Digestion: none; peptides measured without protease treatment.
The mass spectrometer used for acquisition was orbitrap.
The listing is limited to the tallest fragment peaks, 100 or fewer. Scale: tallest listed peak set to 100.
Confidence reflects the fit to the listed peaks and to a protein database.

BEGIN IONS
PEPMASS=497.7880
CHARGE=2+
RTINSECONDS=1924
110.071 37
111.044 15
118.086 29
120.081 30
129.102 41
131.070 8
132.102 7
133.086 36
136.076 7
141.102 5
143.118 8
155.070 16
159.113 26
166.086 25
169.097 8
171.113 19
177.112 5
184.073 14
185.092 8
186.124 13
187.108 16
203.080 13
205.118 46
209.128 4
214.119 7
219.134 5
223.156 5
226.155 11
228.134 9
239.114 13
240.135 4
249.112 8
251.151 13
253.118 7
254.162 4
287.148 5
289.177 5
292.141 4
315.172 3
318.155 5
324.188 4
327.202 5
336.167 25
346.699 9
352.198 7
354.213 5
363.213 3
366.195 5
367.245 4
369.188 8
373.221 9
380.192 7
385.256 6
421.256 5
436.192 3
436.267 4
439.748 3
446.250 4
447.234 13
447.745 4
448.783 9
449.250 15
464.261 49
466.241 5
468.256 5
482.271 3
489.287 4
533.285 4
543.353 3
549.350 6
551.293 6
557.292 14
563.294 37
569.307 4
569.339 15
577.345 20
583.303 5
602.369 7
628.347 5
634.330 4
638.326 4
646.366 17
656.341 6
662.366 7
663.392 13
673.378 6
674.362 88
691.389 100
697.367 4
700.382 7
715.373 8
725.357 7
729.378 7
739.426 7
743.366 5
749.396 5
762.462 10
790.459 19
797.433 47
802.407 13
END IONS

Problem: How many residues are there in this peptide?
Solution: It contains 9 residues.

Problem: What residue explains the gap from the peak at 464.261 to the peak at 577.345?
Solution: The residue mass of leucine or isoleucine (L/I) is 113.084, which matches the gap of 113.084.

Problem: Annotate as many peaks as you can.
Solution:
* 110.071 = immonium H
* 118.086 = y(1)
* 187.108 = y(2)-H2O
* 205.118 = y(2)
* 209.128 = b(2)-NH3
* 226.155 = b(2)
* 289.177 = b(5)++
* 318.155 = PTH-H2O internal
* 327.202 = b(3)
* 336.167 = PTH internal
* 352.198 = THI internal
* 436.267 = a(4)
* 446.250 = b(4)-H2O
* 447.234 = b(4)-NH3
* 449.250 = PTHI internal
* 464.261 = b(4)
* 466.241 = THIN internal
* 549.350 = a(5)
* 563.294 = PTHIN internal
* 577.345 = b(5)
* 662.366 = PTHINV internal
* 663.392 = a(6)
* 673.378 = b(6)-H2O
* 674.362 = b(6)-NH3
* 691.389 = b(6)
* 762.462 = a(7)
* 790.459 = b(7)

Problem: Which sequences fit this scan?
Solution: KPTHINVSV - 99%